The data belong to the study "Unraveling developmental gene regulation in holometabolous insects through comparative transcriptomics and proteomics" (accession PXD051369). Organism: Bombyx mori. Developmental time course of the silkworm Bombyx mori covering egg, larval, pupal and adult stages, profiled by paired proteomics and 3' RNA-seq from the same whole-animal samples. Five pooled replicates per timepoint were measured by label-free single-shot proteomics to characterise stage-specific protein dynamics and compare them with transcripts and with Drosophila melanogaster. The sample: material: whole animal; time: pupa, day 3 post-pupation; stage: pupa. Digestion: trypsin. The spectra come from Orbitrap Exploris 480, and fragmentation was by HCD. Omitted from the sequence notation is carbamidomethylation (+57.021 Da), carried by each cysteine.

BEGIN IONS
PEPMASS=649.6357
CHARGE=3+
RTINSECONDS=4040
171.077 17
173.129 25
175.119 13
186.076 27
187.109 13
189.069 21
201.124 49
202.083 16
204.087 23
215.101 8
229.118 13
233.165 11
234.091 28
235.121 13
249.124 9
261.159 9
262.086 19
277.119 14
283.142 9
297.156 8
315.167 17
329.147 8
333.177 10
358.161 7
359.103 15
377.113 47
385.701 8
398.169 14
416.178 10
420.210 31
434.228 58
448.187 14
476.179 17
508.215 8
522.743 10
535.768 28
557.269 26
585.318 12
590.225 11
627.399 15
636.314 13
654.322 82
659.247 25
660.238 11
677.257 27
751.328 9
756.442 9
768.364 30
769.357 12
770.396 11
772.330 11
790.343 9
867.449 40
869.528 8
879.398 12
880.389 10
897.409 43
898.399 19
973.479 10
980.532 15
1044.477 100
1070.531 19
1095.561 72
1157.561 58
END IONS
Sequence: CTDVNSIIFENPHSGEK
Confidence: 99%
Modifications: only the fixed ones; Chemical formula: C82H127N23O30S; Backbone bonds with an ion: 13 of 16; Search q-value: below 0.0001; Residues the ladder does not order: C1-T2, G15-K17
Fragment ions: 1044.477 [y9] | 654.322 [y6] | 1157.561 [y10] | 201.124 [internal-SI] | 377.113 [b3] | 897.409 [y8] | 420.210 [y4] | 768.364 [y7] | 234.091 [a2] | 677.257 [b6] | 557.269 [y5] | 173.129 [internal-SI-CO] | 659.247 [b6-H2O] | 262.086 [b2] | 476.179 [b4] | 315.167 [y3-H2O] | 202.083 [internal-NS] | 359.103 [b3-H2O] | 277.119 [internal-FE] | 448.187 [a4] | 235.121 [internal-PH] | 187.109 [internal-DV-CO] | 636.314 [y6-H2O] | 879.398 [y8-H2O] | 233.165 [internal-IF-CO] | 772.330 [b7-H2O] | 590.225 [b5] | 522.743 [y9++] | 416.178 [internal-DVNS] | 880.389 [y8-NH3] | 333.177 [y3] | 249.124 [internal-FE-CO] | 261.159 [internal-IF] | 790.343 [b7] | 215.101 [internal-DV] | 508.215 [internal-PHSGE] | 329.147 [internal-DVN]